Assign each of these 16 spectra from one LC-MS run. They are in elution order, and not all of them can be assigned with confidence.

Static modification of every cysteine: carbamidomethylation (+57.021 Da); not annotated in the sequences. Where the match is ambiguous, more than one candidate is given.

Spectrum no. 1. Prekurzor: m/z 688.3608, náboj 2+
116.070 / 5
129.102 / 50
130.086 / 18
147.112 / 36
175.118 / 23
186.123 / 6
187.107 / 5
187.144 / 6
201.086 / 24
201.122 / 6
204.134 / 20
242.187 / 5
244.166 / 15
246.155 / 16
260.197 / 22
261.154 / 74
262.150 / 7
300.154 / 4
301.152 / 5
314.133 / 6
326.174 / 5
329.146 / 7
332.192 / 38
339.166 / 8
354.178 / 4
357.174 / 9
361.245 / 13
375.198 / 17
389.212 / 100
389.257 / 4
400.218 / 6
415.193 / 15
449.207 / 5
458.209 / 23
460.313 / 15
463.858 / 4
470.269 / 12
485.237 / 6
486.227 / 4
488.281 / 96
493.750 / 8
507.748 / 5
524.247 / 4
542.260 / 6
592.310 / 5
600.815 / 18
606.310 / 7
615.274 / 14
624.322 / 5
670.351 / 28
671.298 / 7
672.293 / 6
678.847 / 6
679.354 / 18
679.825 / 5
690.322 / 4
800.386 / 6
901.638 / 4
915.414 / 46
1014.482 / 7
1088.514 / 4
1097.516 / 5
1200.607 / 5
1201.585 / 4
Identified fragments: 147.112 y1 +K | 260.197 y2 +L | 361.245 y3 +T | 460.313 y4 +V | 415.193 b3 +REE | 486.227 b4 +A | 615.274 b5 +E | 672.293 b6 +G | 800.386 b7 +K | 915.414 b8 +D | 458.209 b8^2+ | 1014.482 b9 +V | 507.748 b9^2+ | 129.102 y1-H2O | 130.086 y1-NH3 | 242.187 y2-H2O | 1200.607 y11-H2O | 1201.585 y11-NH3 | 600.815 y11-H2O^2+ | 449.207 b8-H2O^2+ | 1097.516 b10-H2O | 678.847 p-H2O^2+ | 679.354 p-NH3^2+ | 301.152 internal GKD | 400.218 internal GKDV
Sequence: REEAEGKDVTLK at M+1 (90%)
Intensity explained: 37%; Backbone bonds with an ion: 9 of 11

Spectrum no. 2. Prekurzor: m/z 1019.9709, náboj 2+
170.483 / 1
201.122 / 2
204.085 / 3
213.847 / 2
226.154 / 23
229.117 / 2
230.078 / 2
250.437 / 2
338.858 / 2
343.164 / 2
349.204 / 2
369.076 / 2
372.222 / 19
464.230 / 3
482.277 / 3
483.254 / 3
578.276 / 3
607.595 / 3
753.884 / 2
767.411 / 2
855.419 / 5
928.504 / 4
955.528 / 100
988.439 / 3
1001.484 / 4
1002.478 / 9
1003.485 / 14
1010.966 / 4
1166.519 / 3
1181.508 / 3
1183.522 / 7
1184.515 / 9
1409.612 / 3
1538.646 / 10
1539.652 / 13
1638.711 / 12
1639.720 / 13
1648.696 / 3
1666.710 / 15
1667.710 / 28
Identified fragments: 372.222 y3 +PKQ | 855.419 y7 | 229.117 b2 +EV | 1183.522 b11 | 1409.612 b13 +PE | 1538.646 b14 +E | 1666.710 b15 +Q | 483.254 y4-NH3 | 1648.696 b15-H2O | 201.122 a2 | 1638.711 a15 | 1539.652 b14 iso1 | 1639.720 a15 iso1 | 1667.710 b15 iso1
Sequence: EVEEGGERPAEPEEQPKQ at M+1 (90%)
Intensity explained: 39%; Backbone bonds with an ion: 5 of 17

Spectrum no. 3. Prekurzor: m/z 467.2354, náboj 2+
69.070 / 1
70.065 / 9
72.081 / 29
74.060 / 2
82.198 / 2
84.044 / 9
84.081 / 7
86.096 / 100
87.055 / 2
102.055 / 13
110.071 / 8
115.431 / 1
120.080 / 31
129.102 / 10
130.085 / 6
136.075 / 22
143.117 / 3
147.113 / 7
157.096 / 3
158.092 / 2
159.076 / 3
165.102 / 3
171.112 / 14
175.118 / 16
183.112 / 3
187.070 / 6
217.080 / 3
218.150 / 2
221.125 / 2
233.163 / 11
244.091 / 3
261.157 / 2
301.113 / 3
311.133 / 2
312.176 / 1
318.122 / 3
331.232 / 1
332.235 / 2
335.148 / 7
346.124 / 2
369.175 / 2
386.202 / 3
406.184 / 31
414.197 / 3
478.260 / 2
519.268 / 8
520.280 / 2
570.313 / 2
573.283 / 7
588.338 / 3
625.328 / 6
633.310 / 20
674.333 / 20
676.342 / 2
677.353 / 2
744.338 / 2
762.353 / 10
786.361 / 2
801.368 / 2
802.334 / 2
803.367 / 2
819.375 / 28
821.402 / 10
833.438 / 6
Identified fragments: 175.118 y1 +R | 335.148 y2 +C | 406.184 y3 +A | 519.268 y4 +I | 633.310 y5 +N | 762.353 y6 +E | 819.375 y7 +G | 171.112 b2 +LG | 414.197 b4 +EN | 158.092 y1-NH3 | 318.122 y2-NH3 | 744.338 y6-H2O | 801.368 y7-H2O | 143.117 a2 | 386.202 a4 | 159.076 internal GE-CO | 187.070 internal GE | 244.091 internal EN | 301.113 internal GEN | 84.044 immonium E-H2O | 86.096 immonium L/I | 87.055 immonium N | 102.055 immonium E
Sequence: LGENIACR at M+1 (98%)
Intensity explained: 55%; Backbone bonds with an ion: 7 of 7

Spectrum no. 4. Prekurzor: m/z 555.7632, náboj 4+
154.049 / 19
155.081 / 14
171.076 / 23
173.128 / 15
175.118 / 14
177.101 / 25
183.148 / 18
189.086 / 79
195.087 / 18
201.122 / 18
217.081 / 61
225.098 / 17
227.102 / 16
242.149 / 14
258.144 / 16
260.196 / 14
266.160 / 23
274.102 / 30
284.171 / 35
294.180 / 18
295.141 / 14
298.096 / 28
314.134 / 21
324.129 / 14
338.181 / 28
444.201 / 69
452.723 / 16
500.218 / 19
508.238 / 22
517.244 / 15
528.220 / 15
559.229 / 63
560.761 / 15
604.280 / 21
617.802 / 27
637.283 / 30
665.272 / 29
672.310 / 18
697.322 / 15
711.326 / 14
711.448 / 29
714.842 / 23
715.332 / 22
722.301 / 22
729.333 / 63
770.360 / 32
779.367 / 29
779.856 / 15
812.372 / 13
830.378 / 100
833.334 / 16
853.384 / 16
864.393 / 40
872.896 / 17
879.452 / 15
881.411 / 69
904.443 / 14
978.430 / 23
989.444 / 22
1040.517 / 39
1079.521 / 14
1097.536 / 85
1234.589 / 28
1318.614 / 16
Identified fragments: 284.171 y2 +HK | 444.201 y3 +C | 559.229 y4 +D | 672.310 y5 +I | 729.333 y6 +G | 830.378 y7 +T | 1040.517 y9 +PI | 1097.536 y10 +G | 1234.589 y11 +H | 617.802 y11^2+ | 714.842 y13^2+ +GH | 779.367 y14^2+ +E | 881.411 y16^2+ +GF | 989.444 y18^2+ +SE | 242.149 b3 +AGI | 266.160 y2-H2O | 711.326 y6-H2O | 812.372 y7-H2O | 1079.521 y10-H2O | 770.360 y14-H2O^2+ | 872.896 y16-NH3^2+ | 155.081 internal GP | 173.128 internal IS-CO | 189.086 internal SE-CO | 195.087 internal GH | 201.122 internal IS | 217.081 internal SE | 258.144 internal GIS | 274.102 internal SEG | 298.096 internal CH | 324.129 internal EGH
Sequence: AGISEGFEGHHGPITGIDCHK at M+1 (99%)
Intensity explained: 63%; Backbone bonds with an ion: 13 of 20

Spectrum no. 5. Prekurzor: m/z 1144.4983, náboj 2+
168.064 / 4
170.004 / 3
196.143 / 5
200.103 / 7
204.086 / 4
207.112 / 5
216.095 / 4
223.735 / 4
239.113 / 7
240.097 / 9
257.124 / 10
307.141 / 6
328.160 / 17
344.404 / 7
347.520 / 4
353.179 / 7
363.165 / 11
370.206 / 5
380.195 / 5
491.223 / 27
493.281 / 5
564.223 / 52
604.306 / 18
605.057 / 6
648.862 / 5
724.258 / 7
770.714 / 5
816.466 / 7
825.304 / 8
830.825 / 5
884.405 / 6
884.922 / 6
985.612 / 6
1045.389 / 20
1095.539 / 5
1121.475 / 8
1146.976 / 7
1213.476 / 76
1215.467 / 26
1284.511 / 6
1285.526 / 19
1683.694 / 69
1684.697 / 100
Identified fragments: 307.141 y2 +CK | 564.223 y4 +PC | 724.258 y5 +C | 825.304 y6 +T | 1045.389 y8 +GY | 1213.476 y10 +PA | 1284.511 y11 +A | 1683.694 y15 | 363.165 b3 +YAQ | 491.223 b4 +Q | 604.306 b5 +L | 207.112 a2 | 200.103 internal AQ | 257.124 internal QQ | 328.160 internal AQQ | 370.206 internal QQL | 1684.697 y15 iso1
Sequence: YAQQLPSNTAPAGYTCPCCK at M+1 (95%)
Intensity explained: 71%; Backbone bonds with an ion: 10 of 19

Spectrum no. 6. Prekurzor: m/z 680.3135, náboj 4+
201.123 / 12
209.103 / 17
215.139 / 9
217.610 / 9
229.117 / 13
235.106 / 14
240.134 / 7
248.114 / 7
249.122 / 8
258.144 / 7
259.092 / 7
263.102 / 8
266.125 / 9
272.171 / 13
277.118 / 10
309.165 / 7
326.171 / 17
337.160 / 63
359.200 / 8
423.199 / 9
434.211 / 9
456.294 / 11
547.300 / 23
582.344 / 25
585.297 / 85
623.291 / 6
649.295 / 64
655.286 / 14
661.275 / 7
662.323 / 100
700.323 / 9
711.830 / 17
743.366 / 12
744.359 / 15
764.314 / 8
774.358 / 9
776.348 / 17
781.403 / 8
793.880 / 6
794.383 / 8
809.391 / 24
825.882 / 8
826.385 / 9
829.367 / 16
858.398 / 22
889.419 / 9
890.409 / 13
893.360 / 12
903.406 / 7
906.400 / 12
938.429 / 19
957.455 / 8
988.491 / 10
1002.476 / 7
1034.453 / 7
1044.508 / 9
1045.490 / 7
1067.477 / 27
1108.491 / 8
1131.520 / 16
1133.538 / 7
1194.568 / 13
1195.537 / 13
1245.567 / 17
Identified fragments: 423.199 y3 +TM(ox)R | 649.295 y5 +PE | 764.314 y6 +D | 893.360 y7 +E | 1108.491 y9 +SK | 1195.537 y10 +S | 655.286 y11^2+ +N | 711.830 y12^2+ +I | 776.348 y13^2+ +E | 825.882 y14^2+ +V | 890.409 y15^2+ +E | 209.103 b2 +HA | 266.125 b3 +G | 337.160 b4 +A | 434.211 b5 +P | 217.610 b5^2+ | 547.300 b6 +I | 662.323 b7 +D | 809.391 b8 +F | 938.429 b9 +E | 1067.477 b10 +E | 359.200 y3-CH4SO | 585.297 y5-CH4SO | 700.323 y6-CH4SO | 829.367 y7-CH4SO | 957.455 y8-CH4SO | 1131.520 y10-CH4SO | 1245.567 y11-CH4SO | 623.291 y11-CH4SO^2+ | 793.880 y14-CH4SO^2+ | 248.114 b3-H2O | 309.165 a4 | 201.123 internal ID-CO | 229.117 internal ID | 235.106 internal DF-CO | 240.134 internal KE-H2O | 249.122 internal FE-CO | 258.144 internal KE | 259.092 internal EE | 263.102 internal DF | 277.118 internal FE | 326.171 internal PID | 794.383 y14-CH4SO^2+ iso1 | 826.385 y14^2+ iso1
Sequence: HAGAPIDFEEVEINSSKEDPETM(ox)R at M+1 (99%)
Intensity explained: 78%; Backbone bonds with an ion: 18 of 23

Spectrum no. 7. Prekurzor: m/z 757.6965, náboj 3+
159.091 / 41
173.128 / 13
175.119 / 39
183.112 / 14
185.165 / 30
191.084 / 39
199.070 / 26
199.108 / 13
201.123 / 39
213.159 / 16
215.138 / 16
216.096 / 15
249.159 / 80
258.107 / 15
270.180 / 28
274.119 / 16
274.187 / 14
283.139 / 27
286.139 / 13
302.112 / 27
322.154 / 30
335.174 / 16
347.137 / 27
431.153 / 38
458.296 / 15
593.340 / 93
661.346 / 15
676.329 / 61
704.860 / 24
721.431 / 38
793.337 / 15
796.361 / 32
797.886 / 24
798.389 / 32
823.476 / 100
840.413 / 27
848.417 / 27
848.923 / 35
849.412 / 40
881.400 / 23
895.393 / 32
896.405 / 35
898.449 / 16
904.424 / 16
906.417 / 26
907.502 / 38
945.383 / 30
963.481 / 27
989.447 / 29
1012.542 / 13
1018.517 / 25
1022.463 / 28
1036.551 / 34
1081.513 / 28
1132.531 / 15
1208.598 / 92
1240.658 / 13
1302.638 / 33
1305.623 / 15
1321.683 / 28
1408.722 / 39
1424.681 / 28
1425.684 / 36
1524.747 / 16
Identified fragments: 175.119 y1 +R | 274.187 y2 +V | 593.340 y5 +GYV | 721.431 y6 +K | 907.502 y7 +W | 1036.551 y8 +E | 1208.598 y10 +GD | 1321.683 y11 +L | 661.346 y11^2+ | 1408.722 y12 +S | 704.860 y12^2+ | 797.886 y14^2+ +AD | 848.417 y15^2+ +T | 347.137 b3 +M(ox)AQ | 283.139 b3-CH4SO | 191.084 a2 | 286.139 internal LGD | 431.153 internal DEW | 159.091 immonium W | 798.389 y14^2+ iso1 | 848.923 y15^2+ iso1
Sequence: M(ox)AQEVTADSLGDEWKGYVVR at M+1 (99%)
Intensity explained: 39%; Backbone bonds with an ion: 12 of 19

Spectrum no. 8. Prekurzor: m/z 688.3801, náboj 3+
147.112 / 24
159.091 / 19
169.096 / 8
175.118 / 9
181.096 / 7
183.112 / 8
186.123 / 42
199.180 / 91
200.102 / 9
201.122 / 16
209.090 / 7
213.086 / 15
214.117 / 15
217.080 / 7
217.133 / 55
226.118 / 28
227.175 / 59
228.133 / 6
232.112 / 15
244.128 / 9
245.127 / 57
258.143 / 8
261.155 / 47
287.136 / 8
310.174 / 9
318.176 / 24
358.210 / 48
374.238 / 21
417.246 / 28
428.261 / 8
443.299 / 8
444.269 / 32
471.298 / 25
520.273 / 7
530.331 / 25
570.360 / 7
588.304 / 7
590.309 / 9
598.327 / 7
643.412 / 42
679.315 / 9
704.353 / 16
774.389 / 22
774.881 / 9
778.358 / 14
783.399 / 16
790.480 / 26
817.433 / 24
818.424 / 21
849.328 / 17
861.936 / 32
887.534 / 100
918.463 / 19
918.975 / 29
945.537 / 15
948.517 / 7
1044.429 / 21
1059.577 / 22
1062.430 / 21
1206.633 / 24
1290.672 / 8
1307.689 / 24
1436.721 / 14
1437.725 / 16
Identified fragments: 147.112 y1 +K | 261.155 y2 +N | 374.238 y3 +L | 590.309 y5 +SE | 704.353 y6 +N | 817.433 y7 +L | 945.537 y8 +K | 1059.577 y9 +N | 1206.633 y10 +F | 1307.689 y11 +T | 1436.721 y12 +E | 818.424 y14^2+ +AQ | 861.936 y15^2+ +S | 918.463 y16^2+ +I | 227.175 b2 +IL | 244.128 y2-NH3 | 1290.672 y11-NH3 | 774.389 y13-NH3^2+ | 199.180 a2 | 287.136 internal SAQ | 1437.725 y12 iso1
Sequence: ILISAQETFNKLNSELNK at M+1 (99%)
Intensity explained: 37%; Backbone bonds with an ion: 14 of 17

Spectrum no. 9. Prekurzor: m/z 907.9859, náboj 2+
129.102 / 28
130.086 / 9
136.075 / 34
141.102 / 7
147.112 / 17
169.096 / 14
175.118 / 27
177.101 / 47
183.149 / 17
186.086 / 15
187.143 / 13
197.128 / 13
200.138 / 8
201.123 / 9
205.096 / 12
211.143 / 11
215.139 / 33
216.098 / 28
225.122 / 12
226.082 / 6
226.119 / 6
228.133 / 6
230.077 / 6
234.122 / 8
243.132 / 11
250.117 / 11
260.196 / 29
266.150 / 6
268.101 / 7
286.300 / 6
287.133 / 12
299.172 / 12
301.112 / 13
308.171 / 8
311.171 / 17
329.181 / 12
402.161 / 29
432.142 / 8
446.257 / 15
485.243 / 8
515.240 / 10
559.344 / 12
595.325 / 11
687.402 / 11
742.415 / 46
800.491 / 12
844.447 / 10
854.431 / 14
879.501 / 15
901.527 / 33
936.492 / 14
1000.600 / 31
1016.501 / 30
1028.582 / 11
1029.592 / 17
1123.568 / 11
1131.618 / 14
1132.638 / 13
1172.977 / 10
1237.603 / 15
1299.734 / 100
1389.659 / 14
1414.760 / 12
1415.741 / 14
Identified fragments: 147.112 y1 +K | 260.196 y2 +L | 446.257 y4 +GE | 559.344 y5 +L | 687.402 y6 +Q | 800.491 y7 +I | 901.527 y8 +T | 1000.600 y9 +V | 1299.734 y12 +PAM | 1414.760 y13 +D | 215.139 b2 +IT | 329.181 b3 +N | 515.240 b5 +AD | 129.102 y1-H2O | 130.086 y1-NH3 | 197.128 b2-H2O | 311.171 b3-H2O | 187.143 a2 | 287.133 internal TNA | 299.172 internal QLG | 301.112 internal NAD | 402.161 internal TNAD
Sequence: ITNADPAMVTIQLGELK at M+1 (99%)
Intensity explained: 44%; Backbone bonds with an ion: 12 of 16

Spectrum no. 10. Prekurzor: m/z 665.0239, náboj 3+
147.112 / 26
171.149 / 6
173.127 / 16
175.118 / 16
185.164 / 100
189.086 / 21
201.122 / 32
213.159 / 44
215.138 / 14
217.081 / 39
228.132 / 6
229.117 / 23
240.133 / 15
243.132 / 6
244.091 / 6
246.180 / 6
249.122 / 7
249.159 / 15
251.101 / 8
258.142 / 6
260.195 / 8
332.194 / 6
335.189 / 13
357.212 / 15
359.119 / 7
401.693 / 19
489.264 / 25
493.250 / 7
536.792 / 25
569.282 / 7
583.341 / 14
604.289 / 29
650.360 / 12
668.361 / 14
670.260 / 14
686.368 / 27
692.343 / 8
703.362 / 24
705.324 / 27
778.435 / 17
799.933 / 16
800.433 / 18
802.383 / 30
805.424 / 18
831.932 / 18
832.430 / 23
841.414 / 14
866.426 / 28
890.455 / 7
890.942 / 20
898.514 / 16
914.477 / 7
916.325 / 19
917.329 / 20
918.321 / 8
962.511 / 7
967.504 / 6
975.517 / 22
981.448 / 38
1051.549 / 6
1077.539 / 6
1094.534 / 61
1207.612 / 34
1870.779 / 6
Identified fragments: 147.112 y1 +K | 246.180 y2 +V | 489.264 y4 +DQ | 604.289 y5 +D | 703.362 y6 +V | 866.426 y7 +Y | 981.448 y8 +D | 1094.534 y9 +I | 1207.612 y10 +I | 668.361 y11^2+ +K | 890.455 y15^2+ | 213.159 b2 +IV | 898.514 b8 | 357.212 y3-NH3 | 686.368 b12-NH3^2+ | 914.477 b16-H2O^2+ | 185.164 a2 | 189.086 internal ES-CO | 201.122 internal VE-CO | 217.081 internal ES | 228.132 internal QV | 229.117 internal VE | 240.133 internal EK-H2O | 244.091 internal DQ | 258.142 internal EK | 359.119 internal DDQ
Sequence: IVVESEKIIDYVDDQVK at M+1 (99%)
Intensity explained: 56%; Backbone bonds with an ion: 11 of 16

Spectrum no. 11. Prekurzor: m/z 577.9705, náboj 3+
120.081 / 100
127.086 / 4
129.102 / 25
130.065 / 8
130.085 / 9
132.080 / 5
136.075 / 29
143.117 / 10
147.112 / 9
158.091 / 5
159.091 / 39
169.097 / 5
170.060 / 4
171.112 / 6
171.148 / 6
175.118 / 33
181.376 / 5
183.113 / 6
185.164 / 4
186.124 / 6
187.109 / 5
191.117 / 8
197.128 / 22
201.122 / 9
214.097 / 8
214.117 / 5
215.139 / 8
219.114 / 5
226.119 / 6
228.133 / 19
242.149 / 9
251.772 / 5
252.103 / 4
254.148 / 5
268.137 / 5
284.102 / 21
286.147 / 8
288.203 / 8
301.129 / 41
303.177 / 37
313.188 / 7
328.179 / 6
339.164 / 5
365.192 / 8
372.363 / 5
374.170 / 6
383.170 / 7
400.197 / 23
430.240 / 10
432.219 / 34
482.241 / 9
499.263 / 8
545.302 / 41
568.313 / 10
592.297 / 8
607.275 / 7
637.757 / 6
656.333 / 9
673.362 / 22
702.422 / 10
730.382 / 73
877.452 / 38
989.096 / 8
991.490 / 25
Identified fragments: 175.118 y1 +R | 303.177 y2 +Q | 432.219 y3 +E | 545.302 y4 +I | 673.362 y5 +Q | 730.382 y6 +G | 877.452 y7 +F | 991.490 y8 +N | 301.129 b2 +WN | 400.197 b3 +V | 499.263 b4 +V | 158.091 y1-NH3 | 286.147 y2-NH3 | 656.333 y5-NH3 | 328.179 y5-H2O^2+ | 284.102 b2-NH3 | 383.170 b3-NH3 | 482.241 b4-NH3 | 186.124 internal NV-CO | 214.117 internal NV | 228.133 internal VQ | 242.149 internal QI | 313.188 internal NVV | 120.081 immonium F | 159.091 immonium W
Sequence: WNVVQINFGQIEQR at M+1 (98%)
Intensity explained: 66%; Backbone bonds with an ion: 11 of 13

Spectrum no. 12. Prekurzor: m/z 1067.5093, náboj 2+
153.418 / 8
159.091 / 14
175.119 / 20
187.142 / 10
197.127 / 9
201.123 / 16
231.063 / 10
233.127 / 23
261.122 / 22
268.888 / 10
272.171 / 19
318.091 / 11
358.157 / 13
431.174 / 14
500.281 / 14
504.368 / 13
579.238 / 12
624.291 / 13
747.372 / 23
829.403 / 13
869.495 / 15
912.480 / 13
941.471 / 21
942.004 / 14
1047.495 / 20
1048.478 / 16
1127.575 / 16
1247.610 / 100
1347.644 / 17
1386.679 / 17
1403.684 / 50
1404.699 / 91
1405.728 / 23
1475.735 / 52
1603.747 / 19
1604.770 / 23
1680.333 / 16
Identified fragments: no assignments
Sequence: no reliable match

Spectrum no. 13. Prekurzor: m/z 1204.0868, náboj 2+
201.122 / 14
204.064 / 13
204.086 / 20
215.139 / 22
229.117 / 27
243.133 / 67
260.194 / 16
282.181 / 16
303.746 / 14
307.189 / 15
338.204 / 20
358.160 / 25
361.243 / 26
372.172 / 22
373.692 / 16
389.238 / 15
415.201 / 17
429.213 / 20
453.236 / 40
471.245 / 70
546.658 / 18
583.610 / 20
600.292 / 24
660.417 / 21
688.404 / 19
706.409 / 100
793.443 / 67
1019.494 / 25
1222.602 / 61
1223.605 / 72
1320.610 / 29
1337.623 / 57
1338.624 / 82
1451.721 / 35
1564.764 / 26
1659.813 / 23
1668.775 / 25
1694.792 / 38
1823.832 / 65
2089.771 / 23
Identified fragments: 260.194 y2 +LK | 361.243 y3 +T | 706.409 y6 +PTF | 793.443 y7 +S | 1222.602 y11 | 1337.623 y12 +D | 1564.764 y14 +NL | 243.133 b2 +EL | 471.245 b4 +LD | 688.404 y6-H2O | 1019.494 y9-NH3 | 1320.610 y12-NH3 | 338.204 b3-H2O | 453.236 b4-H2O | 215.139 a2 | 201.122 internal LD-CO | 229.117 internal LD | 358.160 internal DLE | 372.172 internal LEE | 1223.605 y11 iso1 | 1338.624 y12 iso1
Sequence: ELLDLEENLDGENESPTFTLK at M+1 (80%) / ELLDLEEN(deam)LDGENESPTFTLK (10%)
The 1 Da shift has two readings: isotope or deamidation.

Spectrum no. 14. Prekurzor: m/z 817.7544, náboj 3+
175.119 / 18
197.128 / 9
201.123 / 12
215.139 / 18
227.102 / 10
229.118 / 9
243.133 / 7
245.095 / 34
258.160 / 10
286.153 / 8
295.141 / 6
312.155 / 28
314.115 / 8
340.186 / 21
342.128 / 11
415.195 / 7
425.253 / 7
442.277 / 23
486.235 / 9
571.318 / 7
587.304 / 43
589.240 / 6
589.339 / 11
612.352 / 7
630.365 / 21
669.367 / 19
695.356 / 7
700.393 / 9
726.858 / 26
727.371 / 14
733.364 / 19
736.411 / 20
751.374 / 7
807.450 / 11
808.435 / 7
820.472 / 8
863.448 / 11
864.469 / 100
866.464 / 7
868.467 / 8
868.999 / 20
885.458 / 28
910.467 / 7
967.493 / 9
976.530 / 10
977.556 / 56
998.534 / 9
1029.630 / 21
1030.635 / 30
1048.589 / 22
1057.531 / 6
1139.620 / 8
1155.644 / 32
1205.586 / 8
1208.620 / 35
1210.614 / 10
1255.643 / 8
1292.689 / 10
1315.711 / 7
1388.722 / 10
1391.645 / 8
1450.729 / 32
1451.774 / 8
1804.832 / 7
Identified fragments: 175.119 y1 +R | 442.277 y4 +GPL | 589.339 y5 +F | 736.411 y6 +F | 807.450 y7 +A | 864.469 y8 +G | 977.556 y9 +L | 1048.589 y10 +A | 1208.620 y11 +C | 726.858 y13^2+ +PM(ox) | 286.153 b2 +WV | 415.195 b3 +E | 486.235 b4 +A | 727.371 b6 +IQ | 885.458 b8 +TG | 998.534 b9 +L | 425.253 y4-NH3 | 258.160 a2 | 201.123 internal VE-CO | 229.118 internal VE | 245.095 internal PM(ox) | 295.141 internal FF
Sequence: WVEAIQTGLPM(ox)CALGAFFGPLR at M+1 (98%)
Intensity explained: 46%; Backbone bonds with an ion: 15 of 21

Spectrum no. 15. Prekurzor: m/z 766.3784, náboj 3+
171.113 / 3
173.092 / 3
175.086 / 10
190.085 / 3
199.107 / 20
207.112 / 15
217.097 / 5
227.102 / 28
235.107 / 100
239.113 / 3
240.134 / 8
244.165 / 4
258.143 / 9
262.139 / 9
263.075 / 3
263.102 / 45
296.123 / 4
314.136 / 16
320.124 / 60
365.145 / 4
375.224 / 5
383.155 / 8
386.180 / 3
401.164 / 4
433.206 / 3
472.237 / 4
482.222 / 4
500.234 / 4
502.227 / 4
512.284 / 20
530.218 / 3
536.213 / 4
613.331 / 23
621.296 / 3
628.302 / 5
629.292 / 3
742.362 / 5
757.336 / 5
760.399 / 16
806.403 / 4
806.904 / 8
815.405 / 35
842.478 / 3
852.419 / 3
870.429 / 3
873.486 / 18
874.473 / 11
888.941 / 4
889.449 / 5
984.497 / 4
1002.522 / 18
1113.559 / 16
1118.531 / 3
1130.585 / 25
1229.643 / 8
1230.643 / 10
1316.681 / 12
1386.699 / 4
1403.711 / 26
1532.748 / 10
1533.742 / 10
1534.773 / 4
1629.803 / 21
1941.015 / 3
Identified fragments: 262.139 y2 +DK | 375.224 y3 +I | 512.284 y4 +H | 613.331 y5 +T | 760.399 y6 +F | 873.486 y7 +L | 1002.522 y8 +E | 1130.585 y9 +Q | 1229.643 y10 +V | 1316.681 y11 +S | 1403.711 y12 +S | 1532.748 y13 +E | 1629.803 y14 +P | 815.405 y14^2+ | 888.941 y15^2+ +F | 263.102 b2 +DF | 320.124 b3 +G | 433.206 b4 +L | 984.497 y8-H2O | 1113.559 y9-NH3 | 1386.699 y12-NH3 | 806.403 y14-H2O^2+ | 806.904 y14-NH3^2+ | 502.227 b5-H2O | 235.107 a2 | 171.113 internal GL | 199.107 internal PE-CO | 227.102 internal PE | 239.113 internal TH | 240.134 internal GLS-H2O | 258.143 internal GLS | 296.123 internal PES-H2O | 314.136 internal PES | 386.180 internal FTH | 401.164 internal PESS | 500.234 internal PESSV | 889.449 y15^2+ iso1 | 1230.643 y10 iso1 | 1533.742 y13 iso1
Sequence: DFGLSFPESSVQELFTHIDK at M+1 (99%)
Intensity explained: 84%; Backbone bonds with an ion: 17 of 19

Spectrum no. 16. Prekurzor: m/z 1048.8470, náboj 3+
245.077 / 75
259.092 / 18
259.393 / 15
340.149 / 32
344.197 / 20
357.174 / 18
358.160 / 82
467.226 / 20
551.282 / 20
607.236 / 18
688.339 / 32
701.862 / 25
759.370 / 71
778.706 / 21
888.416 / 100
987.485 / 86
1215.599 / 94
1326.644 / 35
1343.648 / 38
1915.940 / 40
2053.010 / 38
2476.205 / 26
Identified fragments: 551.282 y4 | 688.339 y5 +H | 759.370 y6 +A | 888.416 y7 +E | 987.485 y8 +V | 1215.599 y10 +DL | 1343.648 y11 +Q | 245.077 b2 +ED | 358.160 b3 +L | 1326.644 y11-NH3 | 340.149 b3-H2O | 259.092 internal EE | 357.174 internal IQD | 467.226 internal HSIE
Sequence: EDLLDM(ox)FIVHSIEEIQDLVEAHEQFK at M+1 (90%)
Intensity explained: 78%; Backbone bonds with an ion: 9 of 25

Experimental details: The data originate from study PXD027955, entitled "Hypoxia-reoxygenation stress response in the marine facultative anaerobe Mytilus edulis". The origin of the sample is Mytilus edulis. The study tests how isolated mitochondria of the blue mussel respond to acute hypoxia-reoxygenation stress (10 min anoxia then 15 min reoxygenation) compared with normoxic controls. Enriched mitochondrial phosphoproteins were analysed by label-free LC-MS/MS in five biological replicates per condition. Digestive gland mitochondria; Pro-Q Diamond phosphoprotein enrichment; short SDS-PAGE, in-gel reduction, alkylation, trypsin digestion, StageTip cleanup; nano-LC reversed phase ESI-MS/MS on Q Exactive Plus, label-free. Experimental condition: material: digestive gland mitochondria; extract: phosphoprotein enrichment; treatment: hypoxia-reoxygenation (10 min anoxia, 15 min reoxygenation). Digestion protease: trypsin.